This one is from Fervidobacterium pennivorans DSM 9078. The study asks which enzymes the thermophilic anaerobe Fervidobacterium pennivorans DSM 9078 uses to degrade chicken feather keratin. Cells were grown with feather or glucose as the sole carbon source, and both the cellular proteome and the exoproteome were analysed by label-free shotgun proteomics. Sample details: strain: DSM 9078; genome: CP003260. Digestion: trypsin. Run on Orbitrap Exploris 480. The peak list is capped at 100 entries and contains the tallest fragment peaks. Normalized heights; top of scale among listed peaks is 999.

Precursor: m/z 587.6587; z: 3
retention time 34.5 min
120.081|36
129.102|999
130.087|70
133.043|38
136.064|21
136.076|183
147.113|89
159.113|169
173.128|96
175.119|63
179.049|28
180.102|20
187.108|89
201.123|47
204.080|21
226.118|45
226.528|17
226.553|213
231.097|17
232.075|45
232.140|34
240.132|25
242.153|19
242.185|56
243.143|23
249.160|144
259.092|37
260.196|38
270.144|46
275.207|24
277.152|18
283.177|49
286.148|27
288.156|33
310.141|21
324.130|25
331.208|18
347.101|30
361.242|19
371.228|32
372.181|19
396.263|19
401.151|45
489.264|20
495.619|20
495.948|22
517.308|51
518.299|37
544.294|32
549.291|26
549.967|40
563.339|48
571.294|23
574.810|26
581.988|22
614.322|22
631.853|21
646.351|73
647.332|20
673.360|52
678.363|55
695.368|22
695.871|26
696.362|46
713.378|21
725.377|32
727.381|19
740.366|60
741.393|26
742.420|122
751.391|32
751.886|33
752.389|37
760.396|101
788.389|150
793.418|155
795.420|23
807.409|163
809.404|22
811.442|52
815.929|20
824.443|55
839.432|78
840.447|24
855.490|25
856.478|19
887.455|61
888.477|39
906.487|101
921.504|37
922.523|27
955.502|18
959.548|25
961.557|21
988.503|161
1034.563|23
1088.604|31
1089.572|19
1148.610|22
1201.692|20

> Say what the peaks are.
y1 +K at 147.113; y2 +L at 260.196; y3 +T at 361.242; y5 +TT at 563.339; y6 +D at 678.363; y7 +E at 807.409; y8 +V at 906.487; y9 +K at 1034.563; y10 +N at 1148.610; y10++ at 574.810; y12++ +EL at 695.871; y13++ +E at 760.396; y14++ +K at 824.443; y14+++ at 549.967; b2 +LK at 242.185; b3 +E at 371.228; b7 at 855.490; b13++ at 751.391; y1-H2O at 129.102; y1-NH3 at 130.087; y13-NH3++ at 751.886; y14-NH3++ at 815.929; p-NH3+++ at 581.988; y13-NH3++ iso1 at 752.389

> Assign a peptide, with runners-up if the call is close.
#1 LKEELNKVEDTTTLK 99%